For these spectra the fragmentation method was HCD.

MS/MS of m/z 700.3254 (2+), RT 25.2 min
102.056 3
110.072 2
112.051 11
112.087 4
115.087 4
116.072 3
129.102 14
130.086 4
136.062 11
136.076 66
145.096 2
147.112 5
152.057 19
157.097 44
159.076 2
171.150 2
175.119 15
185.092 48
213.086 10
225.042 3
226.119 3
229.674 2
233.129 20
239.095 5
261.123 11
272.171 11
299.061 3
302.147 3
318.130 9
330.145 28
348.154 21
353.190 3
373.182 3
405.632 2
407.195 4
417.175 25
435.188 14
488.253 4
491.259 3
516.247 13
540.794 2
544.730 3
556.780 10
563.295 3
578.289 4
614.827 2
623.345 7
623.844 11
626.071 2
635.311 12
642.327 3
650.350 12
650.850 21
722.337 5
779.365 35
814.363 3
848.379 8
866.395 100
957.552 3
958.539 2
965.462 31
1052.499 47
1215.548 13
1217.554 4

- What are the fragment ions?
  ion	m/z
y1	175.119
y5	491.259
y6	578.289
y7	635.311
y8	722.337
y9	779.365
y10	866.395
y11	965.462
y12	1052.499
y13	1215.548
b2	185.092
b3	348.154
b4	435.188
y3-NH3	302.147
y4-NH3	373.182
y10-H2O	848.379
b3-H2O	330.145
b4-H2O	417.175
b5-H2O	516.247
a2	157.097
a4	407.195
internal PY-CO	233.129
internal PY	261.123
immonium R-NH3	112.087
immonium Y	136.076

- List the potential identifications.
  SPYSVSGSGSTAGSR, probability 0.99

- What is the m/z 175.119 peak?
  For m/z 175.119, the assignment is y1: the last residue (R), charge 1+.

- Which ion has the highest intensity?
  The peak at m/z 866.395 is the ion y10, which here means the last 10 residues (SGSGSTAGSR), charge 1+.